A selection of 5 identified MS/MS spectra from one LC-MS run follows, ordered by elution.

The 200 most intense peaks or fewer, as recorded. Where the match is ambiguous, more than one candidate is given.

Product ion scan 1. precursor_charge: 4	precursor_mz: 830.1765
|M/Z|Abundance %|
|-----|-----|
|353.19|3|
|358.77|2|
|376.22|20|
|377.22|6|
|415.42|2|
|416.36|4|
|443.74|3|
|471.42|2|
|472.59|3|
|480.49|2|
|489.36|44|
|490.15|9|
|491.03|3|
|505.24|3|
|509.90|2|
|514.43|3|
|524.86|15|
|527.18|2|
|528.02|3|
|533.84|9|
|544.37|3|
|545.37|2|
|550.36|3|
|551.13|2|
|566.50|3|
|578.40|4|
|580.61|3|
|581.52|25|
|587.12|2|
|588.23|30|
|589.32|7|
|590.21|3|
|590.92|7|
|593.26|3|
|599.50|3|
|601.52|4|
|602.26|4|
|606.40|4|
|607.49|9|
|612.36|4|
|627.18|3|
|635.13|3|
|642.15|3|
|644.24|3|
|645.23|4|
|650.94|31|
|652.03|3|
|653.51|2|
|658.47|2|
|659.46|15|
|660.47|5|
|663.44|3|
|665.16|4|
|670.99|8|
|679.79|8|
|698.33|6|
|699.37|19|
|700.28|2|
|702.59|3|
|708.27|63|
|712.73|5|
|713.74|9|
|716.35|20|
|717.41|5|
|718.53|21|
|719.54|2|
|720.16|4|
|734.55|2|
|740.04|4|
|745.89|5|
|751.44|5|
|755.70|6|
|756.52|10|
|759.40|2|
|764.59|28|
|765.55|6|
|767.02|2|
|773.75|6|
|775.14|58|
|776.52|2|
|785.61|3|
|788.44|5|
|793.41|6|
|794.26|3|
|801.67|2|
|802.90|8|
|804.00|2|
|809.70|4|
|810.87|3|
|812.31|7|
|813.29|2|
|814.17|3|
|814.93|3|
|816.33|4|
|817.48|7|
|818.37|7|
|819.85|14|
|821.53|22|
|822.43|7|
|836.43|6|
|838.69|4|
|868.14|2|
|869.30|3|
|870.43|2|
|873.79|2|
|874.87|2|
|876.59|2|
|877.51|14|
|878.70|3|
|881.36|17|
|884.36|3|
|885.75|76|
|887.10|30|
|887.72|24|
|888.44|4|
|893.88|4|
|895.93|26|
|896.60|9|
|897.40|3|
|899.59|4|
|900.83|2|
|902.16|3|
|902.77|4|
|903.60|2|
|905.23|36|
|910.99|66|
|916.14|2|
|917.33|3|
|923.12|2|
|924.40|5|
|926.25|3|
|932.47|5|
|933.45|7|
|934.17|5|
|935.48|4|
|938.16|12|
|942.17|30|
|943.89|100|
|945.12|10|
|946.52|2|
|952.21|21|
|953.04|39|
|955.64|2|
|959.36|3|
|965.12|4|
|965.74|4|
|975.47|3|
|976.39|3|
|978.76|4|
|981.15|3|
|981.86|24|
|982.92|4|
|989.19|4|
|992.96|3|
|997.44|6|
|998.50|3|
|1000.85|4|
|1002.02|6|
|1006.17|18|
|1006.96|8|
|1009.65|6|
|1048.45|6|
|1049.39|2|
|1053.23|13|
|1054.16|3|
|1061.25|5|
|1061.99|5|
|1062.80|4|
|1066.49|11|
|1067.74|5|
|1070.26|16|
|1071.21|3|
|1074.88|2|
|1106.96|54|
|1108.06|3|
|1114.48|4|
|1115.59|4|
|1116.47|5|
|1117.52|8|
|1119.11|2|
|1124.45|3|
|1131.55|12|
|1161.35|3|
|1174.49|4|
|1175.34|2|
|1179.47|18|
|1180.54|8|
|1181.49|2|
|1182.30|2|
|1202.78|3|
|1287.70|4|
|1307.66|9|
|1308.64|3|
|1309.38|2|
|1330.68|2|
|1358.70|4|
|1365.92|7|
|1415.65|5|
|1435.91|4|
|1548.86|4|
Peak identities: y1 at 376.22; y1 isotope at 377.22; y2-H2O at 471.42; y2 at 489.36; b7++ at 533.84; y3 at 588.23; y3 isotope at 589.32; y8++ at 607.49; y9++ at 650.94; y4 at 659.46; y4 isotope at 660.47; y15+++ at 670.99; y16+++ at 713.74; b10++ at 718.53; y11++ at 764.59; b11++ at 775.14; y5 at 788.44; b5 at 836.43; y13++ at 885.75; b13-H2O++ at 887.10; b13++ at 895.93; y14++ at 942.17; y15++ at 1006.17; b16++ at 1053.23; b7 at 1066.49; y16++ at 1070.26; b8 at 1179.47; b8 isotope at 1180.54; b9 at 1307.66; b9 isotope at 1308.64
Peptide candidates:
1) [TMT6plex]-NFSEEETLQQLNQLNSC[Carbamidomethyl]HQEAVLK[TMT6plex] - 0.99

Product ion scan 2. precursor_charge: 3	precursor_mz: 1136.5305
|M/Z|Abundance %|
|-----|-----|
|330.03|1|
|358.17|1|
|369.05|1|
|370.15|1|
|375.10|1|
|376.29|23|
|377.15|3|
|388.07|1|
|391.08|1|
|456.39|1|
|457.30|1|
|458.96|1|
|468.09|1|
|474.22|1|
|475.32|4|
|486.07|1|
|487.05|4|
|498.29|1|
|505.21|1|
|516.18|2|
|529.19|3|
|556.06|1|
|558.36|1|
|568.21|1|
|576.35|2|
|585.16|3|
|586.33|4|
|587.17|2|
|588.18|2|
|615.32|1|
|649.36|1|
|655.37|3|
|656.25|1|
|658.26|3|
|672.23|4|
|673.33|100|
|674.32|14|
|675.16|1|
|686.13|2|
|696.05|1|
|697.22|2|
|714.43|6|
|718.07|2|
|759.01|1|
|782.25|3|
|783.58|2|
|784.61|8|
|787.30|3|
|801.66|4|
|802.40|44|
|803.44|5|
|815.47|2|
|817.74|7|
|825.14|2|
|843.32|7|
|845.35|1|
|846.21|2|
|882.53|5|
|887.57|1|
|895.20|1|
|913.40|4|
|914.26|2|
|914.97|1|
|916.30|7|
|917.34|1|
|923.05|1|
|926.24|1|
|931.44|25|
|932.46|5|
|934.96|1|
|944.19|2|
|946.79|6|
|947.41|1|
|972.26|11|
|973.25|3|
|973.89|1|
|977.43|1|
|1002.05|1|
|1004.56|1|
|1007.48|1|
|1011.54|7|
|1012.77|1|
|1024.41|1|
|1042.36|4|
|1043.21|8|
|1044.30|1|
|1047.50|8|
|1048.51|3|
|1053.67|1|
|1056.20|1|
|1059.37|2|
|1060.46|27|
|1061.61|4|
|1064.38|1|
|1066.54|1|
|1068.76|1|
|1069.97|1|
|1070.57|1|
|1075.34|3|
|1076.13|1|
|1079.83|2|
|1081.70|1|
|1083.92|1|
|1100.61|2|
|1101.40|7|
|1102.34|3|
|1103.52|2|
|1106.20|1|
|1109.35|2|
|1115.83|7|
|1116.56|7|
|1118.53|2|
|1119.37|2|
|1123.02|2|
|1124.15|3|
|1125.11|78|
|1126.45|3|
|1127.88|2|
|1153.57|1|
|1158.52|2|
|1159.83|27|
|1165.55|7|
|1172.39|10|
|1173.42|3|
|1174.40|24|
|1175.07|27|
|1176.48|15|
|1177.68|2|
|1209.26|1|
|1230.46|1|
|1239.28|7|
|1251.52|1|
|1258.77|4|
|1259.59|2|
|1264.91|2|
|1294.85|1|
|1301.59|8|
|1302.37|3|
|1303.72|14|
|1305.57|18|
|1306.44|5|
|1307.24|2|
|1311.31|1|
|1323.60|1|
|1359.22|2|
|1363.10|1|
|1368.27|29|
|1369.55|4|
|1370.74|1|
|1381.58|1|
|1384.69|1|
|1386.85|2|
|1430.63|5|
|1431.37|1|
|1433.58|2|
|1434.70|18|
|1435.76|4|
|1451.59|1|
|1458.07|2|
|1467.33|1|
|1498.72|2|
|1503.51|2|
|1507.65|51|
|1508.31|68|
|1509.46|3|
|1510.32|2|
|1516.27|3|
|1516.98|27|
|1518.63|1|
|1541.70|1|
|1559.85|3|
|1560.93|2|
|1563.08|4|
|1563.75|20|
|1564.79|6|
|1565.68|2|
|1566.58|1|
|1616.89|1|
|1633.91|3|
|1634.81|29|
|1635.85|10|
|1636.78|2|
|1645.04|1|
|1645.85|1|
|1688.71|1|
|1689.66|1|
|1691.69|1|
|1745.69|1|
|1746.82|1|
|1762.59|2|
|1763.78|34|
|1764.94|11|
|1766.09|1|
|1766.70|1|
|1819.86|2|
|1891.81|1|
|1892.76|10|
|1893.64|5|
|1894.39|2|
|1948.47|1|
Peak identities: y1 at 376.29; y1 isotope at 377.15; y2 at 475.32; b3 at 529.19; y3 at 576.35; y4-H2O at 655.37; y4-H2O isotope at 656.25; b4 at 658.26; y4 at 673.33; y4 isotope at 674.32; y5-H2O at 784.61; b5 at 787.30; y5 at 802.40; y5 isotope at 803.44; b13++ at 882.53; b6 at 916.30; b6 isotope at 917.34; y6 at 931.44; y6 isotope at 932.46; b15++ at 1011.54; b7 at 1047.50; b7 isotope at 1048.51; y7 at 1060.46; y7 isotope at 1061.61; b17++ at 1125.11; b8-H2O at 1158.52; y8 at 1159.83; b18-H2O++ at 1165.55; y18-H2O++ or y18-NH3++ at 1172.39; b18++ at 1174.40; b8 at 1176.48; b8 isotope at 1177.68; b19++ at 1239.28; y9 at 1258.77; y9 isotope at 1259.59; b20++ at 1303.72; b9 at 1305.57; b9 isotope at 1306.44; b21++ at 1368.27; b10 at 1434.70; b10 isotope at 1435.76; b24-H2O++ at 1507.65; b24++ at 1516.98; b11 at 1563.75; b11 isotope at 1564.79; b12 at 1634.81; b12 isotope at 1635.85; b13 at 1763.78; b13 isotope at 1764.94; b14 at 1892.76; b14 isotope at 1893.64
Peptide candidates:
1) [TMT6plex]-AEVEEEMEEEEAEEEQVVEEEPTVK[TMT6plex] - 0.99

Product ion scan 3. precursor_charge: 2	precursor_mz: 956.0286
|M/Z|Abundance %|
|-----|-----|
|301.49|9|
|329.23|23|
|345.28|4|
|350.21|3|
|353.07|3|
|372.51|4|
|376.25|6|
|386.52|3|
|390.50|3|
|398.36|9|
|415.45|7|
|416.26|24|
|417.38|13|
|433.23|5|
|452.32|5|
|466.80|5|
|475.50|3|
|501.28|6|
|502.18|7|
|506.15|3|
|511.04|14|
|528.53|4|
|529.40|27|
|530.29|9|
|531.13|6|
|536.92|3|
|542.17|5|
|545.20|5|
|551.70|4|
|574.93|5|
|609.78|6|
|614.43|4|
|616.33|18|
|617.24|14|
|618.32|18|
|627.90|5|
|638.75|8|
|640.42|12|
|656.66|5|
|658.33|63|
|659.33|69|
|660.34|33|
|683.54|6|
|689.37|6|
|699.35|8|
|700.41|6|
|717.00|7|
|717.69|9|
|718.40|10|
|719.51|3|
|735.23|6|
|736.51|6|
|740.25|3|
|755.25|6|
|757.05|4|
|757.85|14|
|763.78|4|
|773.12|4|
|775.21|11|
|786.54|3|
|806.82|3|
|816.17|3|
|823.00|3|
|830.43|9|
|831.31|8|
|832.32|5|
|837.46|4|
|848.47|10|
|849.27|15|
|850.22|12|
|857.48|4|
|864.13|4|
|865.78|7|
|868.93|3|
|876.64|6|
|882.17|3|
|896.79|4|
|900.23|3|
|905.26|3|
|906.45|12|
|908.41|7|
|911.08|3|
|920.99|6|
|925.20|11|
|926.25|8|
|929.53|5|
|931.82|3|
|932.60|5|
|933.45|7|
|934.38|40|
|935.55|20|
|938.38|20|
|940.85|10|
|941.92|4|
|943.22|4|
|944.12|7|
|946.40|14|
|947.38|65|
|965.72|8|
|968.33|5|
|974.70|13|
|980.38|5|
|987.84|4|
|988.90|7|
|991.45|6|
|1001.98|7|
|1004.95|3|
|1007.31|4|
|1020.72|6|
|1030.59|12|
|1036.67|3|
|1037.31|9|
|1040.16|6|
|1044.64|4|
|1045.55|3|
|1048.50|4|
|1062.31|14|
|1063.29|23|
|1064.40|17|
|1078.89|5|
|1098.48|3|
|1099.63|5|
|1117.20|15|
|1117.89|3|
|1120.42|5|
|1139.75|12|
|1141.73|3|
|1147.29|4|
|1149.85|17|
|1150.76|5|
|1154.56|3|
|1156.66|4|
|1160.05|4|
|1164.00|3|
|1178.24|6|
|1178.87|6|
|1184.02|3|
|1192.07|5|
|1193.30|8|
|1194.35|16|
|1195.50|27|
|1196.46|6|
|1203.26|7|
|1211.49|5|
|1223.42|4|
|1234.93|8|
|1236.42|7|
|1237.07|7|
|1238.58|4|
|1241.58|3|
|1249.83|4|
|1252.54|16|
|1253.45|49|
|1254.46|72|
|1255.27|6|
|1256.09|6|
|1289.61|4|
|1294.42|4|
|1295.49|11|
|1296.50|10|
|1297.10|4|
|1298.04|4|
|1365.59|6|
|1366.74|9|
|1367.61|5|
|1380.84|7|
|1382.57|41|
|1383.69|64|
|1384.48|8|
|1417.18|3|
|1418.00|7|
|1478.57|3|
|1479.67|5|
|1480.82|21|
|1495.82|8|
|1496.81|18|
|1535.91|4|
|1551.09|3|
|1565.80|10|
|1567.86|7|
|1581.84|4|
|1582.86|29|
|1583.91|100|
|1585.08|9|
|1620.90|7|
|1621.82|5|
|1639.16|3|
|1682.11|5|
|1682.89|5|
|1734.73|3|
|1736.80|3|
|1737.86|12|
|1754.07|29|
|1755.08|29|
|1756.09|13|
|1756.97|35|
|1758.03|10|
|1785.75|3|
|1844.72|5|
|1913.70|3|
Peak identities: b1 at 329.23; y3 at 345.28; b2-H2O at 398.36; b2 at 416.26; a3 at 501.28; b3 at 529.40; b3 isotope at 530.29; y5 at 545.20; b4 at 616.33; y6-H2O at 640.42; y6 at 658.33; a5 at 689.37; b5-H2O at 699.35; b6-H2O at 830.43; b6 at 848.47; y8-NH3 at 857.48; parent-H2O++ at 946.40; parent-NH3++ at 947.38; b8 at 1036.67; y10-H2O at 1044.64; b10 at 1252.54; b11 at 1365.59; b13 at 1565.80; y15 at 1581.84
Peptide candidates:
1) [TMT6plex]-VSISTMTSTDLLSAVR as its M+1 isotope - 0.85

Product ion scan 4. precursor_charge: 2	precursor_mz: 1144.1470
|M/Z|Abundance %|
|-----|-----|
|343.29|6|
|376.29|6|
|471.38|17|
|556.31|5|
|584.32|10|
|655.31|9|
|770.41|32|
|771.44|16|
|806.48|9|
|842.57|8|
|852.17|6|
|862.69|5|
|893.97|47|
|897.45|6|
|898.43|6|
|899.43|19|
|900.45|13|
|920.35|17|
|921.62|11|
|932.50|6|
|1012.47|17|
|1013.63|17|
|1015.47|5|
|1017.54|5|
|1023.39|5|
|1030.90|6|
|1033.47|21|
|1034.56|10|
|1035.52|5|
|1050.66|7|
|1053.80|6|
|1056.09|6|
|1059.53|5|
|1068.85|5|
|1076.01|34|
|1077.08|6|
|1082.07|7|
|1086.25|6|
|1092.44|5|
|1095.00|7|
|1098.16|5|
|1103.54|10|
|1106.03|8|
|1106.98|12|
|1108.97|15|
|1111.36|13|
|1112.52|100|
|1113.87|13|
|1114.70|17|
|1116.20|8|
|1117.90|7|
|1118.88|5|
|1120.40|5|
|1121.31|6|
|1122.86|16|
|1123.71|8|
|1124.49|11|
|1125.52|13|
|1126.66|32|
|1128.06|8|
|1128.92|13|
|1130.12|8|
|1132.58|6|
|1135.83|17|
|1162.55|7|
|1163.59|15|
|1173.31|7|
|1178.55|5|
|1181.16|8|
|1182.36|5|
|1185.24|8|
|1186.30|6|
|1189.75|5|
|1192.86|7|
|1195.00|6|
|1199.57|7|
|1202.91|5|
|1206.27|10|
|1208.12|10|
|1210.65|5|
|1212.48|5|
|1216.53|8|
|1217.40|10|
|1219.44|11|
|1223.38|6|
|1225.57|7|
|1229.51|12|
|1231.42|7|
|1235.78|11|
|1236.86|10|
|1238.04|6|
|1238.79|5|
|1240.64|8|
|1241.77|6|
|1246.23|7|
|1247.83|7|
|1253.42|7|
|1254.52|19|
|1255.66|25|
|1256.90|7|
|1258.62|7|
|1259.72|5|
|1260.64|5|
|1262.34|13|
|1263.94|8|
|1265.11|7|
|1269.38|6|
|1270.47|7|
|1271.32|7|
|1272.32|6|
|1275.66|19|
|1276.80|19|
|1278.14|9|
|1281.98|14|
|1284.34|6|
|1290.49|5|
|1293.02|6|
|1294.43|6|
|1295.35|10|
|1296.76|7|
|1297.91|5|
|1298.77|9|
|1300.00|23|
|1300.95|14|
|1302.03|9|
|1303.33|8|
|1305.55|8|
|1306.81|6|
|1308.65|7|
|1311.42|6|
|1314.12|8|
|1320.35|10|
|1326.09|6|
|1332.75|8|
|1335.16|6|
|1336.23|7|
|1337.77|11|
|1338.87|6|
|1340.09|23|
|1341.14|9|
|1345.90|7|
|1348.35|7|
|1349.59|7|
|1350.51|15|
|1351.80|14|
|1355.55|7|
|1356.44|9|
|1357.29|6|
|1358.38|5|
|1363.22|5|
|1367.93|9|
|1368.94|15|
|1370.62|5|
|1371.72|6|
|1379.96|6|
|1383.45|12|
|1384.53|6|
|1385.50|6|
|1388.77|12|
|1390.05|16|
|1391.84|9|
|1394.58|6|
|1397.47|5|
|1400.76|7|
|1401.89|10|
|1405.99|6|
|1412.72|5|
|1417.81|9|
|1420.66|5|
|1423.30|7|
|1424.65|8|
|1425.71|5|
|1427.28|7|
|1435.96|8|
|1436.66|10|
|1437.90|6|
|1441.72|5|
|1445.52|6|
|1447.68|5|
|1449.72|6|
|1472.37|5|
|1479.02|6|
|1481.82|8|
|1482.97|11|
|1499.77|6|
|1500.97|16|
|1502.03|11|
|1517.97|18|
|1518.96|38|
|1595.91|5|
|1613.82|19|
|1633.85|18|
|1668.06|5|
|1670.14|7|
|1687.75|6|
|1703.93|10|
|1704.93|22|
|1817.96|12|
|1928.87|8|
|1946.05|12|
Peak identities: b1 at 343.29; b2 at 471.38; a3 at 556.31; b3 at 584.32; b4 at 655.31; b5 at 770.41; b5 isotope at 771.44; y7 at 806.48; b6 at 899.43; b6 isotope at 900.45; y8 at 920.35; b7 at 1012.47; y9 at 1033.47; y9 isotope at 1034.56; b8 at 1125.52; y10 at 1162.55; b9 at 1254.52; y11-NH3 at 1258.62; y11-NH3 isotope at 1259.72; y11 at 1275.66; y11 isotope at 1276.80; b10 at 1367.93; y12-H2O at 1370.62; y12-NH3 at 1371.72; y12 at 1388.77; b11 at 1481.82; y13-H2O at 1499.77; y13 at 1517.97; y15 at 1703.93
Peptide candidates:
1) [TMT6plex]-LQIADELLEINGQILYGR - 0.99

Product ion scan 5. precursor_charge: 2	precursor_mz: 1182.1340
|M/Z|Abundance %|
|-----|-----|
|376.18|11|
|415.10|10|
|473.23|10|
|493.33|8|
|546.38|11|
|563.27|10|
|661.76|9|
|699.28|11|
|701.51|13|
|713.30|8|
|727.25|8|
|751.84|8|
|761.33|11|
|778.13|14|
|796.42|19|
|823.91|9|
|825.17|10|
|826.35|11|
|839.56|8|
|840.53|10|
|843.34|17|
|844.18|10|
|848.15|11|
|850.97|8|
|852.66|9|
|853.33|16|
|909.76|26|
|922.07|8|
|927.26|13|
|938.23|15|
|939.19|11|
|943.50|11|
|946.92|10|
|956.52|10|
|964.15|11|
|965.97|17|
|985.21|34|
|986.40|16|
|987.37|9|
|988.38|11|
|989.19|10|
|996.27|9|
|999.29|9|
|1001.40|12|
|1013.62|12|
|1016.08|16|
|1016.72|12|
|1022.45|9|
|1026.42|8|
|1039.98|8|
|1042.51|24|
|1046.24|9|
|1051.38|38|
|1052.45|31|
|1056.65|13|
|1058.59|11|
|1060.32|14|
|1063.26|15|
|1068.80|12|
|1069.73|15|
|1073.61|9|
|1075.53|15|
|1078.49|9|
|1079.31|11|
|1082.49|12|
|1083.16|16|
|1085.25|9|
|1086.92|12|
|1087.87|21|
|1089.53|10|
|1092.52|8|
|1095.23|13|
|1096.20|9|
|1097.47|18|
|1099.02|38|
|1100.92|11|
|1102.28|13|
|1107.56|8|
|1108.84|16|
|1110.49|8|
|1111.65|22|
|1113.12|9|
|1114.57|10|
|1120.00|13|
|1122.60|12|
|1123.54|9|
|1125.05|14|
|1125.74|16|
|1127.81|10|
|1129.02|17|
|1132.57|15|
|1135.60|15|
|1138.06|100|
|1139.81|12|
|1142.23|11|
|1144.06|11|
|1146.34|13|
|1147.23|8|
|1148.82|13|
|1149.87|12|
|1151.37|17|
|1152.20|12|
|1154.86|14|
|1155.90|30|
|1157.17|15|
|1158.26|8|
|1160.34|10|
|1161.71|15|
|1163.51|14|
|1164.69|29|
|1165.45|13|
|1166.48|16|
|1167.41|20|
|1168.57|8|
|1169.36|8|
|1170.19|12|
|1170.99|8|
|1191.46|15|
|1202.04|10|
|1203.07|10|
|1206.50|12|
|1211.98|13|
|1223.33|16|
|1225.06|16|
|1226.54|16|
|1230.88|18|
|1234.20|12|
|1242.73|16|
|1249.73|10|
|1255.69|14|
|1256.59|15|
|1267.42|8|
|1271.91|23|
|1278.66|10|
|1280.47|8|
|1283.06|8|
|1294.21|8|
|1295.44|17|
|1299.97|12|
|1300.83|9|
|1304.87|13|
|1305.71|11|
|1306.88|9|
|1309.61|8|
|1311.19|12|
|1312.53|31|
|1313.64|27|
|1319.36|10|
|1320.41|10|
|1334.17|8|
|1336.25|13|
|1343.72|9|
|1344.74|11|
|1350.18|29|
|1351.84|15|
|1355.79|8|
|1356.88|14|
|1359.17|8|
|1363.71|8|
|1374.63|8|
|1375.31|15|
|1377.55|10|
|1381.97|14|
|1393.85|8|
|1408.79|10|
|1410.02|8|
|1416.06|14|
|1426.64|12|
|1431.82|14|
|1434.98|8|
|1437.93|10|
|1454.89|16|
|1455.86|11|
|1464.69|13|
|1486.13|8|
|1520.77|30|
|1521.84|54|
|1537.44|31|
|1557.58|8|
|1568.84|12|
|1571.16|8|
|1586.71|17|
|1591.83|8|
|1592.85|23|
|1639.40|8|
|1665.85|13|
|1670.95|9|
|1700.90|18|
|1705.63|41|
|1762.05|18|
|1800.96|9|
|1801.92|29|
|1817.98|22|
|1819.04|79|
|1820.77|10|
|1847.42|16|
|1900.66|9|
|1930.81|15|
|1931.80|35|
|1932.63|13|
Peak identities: b3 at 563.27; b6 at 778.13; y8 at 843.34; y8 isotope at 844.18; b7 at 938.23; y9 at 956.52; y10 at 1013.62; b8 at 1051.38; b8 isotope at 1052.45; y13 at 1255.69; y14 at 1312.53; y14 isotope at 1313.64; b14 at 1520.77; y19 or b17-NH3 at 1800.96; b17 at 1817.98; b18 at 1930.81
Peptide candidates:
1) [TMT6plex]-YAVGSAC[Carbamidomethyl]IGGGQGIALIIQNTA - 0.90

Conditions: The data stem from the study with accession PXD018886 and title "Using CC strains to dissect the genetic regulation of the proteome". The sample derives from Mus musculus. Liver proteomes from male and female mice of 58 Collaborative Cross inbred strains were profiled to study genetic and sex regulation of protein abundance and map protein QTLs. Samples were multiplexed in twelve TMT11plex sets with a pooled reference channel, each fractionated before LC-MS/MS. The sample: material: liver; strain: Collaborative Cross inbred strains (mixed); mixed: 10 Collaborative Cross mice of both sexes plus pooled reference channel. The digesting enzyme was trypsin. Instrument = Orbitrap Fusion Lumos; fragmentation = CID. MS2 resolution: low (0.5 m/z tolerance).